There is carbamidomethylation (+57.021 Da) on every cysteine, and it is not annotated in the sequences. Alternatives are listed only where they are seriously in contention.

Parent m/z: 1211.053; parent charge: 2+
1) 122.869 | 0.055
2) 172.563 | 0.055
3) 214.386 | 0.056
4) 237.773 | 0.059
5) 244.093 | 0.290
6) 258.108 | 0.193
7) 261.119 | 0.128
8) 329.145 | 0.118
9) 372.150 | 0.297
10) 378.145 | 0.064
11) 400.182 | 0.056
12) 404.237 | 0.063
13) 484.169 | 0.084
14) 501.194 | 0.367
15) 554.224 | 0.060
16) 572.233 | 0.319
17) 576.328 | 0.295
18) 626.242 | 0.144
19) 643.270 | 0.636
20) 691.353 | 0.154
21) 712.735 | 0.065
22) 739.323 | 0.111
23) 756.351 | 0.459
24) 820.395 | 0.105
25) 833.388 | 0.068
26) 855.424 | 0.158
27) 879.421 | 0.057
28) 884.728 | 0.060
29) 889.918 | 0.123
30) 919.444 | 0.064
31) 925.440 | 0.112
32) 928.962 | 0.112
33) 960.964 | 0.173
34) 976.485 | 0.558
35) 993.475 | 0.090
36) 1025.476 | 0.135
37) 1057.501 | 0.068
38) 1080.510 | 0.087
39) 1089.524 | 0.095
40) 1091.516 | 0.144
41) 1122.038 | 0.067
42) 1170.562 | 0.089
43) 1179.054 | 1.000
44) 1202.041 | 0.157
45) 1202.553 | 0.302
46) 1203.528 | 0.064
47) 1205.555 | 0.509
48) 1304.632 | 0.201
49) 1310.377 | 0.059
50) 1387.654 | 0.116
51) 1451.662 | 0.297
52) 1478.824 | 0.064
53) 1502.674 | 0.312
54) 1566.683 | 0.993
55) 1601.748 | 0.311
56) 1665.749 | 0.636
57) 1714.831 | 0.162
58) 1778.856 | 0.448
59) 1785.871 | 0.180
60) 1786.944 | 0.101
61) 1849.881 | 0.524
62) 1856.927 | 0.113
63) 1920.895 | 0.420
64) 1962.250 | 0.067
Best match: DQQEAALVDM[+15.9949]VNDGVEDLRCK
Probability correct: 99%
Formula: C97H161N29O39S2
Share of listed intensity explained: 87%
Bond coverage: 15 of 20
From protein: Glutathione S-transferase P (GSTP1, P09211)
Precursor neutral mass: 2420.091 Da
Stretches of unproven order: D1-Q2, G14-V15, L18-K21
Fragment assignments:
1179.054 → parent-CH4SO++
1566.683 → y13
643.270 → b6
1665.749 → y14
976.485 → y8
1849.881 → y16
1205.555 → y10
756.351 → b7
1778.856 → y15
1920.895 → y17
501.194 → b4
572.233 → b5
1601.748 → y14-CH4SO
1202.553 → parent-NH3++
372.150 → b3
1451.662 → y12
576.328 → y4
244.093 → b2
1304.632 → y11
258.108 → int QE
1785.871 → y16-CH4SO
960.964 → y17++
1714.831 → y15-CH4SO
855.424 → b8
1202.041 → parent-H2O++
691.353 → y5
626.242 → b6-NH3
1091.516 → y9
1025.476 → y18++
889.918 → y15++
329.145 → int QEA
1387.654 → y12-CH4SO
1856.927 → y17-CH4SO
928.962 → y17-CH4SO++
925.440 → y16++
739.323 → b7-NH3
820.395 → y6
1089.524 → y19++
1080.510 → y19-H2O++
484.169 → b4-NH3
833.388 → y14++
554.224 → b5-H2O
400.182 → int QEAA

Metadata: The sample was taken from Homo sapiens. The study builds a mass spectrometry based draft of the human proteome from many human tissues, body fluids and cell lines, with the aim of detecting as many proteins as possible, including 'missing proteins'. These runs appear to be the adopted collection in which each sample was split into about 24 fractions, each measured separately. The enzyme used for digestion was trypsin. MS/MS fragmentation: HCD.